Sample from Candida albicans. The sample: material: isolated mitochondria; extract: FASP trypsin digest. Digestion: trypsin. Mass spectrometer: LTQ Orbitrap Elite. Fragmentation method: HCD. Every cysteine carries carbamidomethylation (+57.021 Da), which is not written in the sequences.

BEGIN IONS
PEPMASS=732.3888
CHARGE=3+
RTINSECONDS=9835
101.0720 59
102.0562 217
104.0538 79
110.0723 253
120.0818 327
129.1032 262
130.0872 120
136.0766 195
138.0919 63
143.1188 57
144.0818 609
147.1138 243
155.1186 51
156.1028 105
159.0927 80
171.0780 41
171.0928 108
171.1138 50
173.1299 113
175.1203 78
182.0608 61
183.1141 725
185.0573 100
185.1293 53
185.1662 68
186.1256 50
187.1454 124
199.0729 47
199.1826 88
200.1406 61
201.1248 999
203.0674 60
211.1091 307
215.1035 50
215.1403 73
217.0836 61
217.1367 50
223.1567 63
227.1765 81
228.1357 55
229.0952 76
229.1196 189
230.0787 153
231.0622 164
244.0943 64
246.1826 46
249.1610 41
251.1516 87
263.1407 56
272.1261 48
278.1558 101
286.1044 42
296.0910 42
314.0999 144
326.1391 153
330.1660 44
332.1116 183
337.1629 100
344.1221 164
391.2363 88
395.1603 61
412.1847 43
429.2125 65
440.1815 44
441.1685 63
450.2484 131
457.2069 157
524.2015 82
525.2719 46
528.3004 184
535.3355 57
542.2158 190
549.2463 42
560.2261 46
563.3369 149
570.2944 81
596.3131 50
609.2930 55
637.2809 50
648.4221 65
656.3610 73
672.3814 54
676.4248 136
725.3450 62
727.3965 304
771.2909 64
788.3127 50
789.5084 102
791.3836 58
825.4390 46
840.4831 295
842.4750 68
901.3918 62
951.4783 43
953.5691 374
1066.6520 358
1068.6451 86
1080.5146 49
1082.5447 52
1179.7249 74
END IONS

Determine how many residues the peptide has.
Residue count: 19.

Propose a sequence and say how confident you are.
EVDDTIDNNIILLAQHIMK
Match confidence: confident, 99%

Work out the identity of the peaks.
a2 = 201.12 | y8 = 953.57 | y9 = 1066.65 | b2-H2O = 211.11 | y6 = 727.40 | y7 = 840.48 | y1-H2O = 129.10 | imm. H = 110.07 | y1 = 147.11 | a1 = 102.06 | b5-H2O = 542.22 | b2 = 229.12 | y4 = 528.30 | internal DDT = 332.11 | internal DNN = 344.12 | internal IDNN = 457.21 | b3-H2O = 326.14 | internal DDT-H2O = 314.10 | internal LAQH = 450.25 | y1-NH3 = 130.09 | y2 = 278.16 | internal AQH = 337.16 | y3 = 391.24 | imm. M = 104.05 | y10 = 1179.72 | y5 = 656.36 | b4-H2O = 441.17 | imm. Q = 101.07 | b5 = 560.23 | internal DTI = 330.17

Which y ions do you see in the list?
y1, y2, y3, y4, y5, y6, y7, y8, y9 and y10.

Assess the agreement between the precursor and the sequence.
Calc. m/z 732.3841, error +6.5 ppm.

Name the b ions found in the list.
b2 and b5.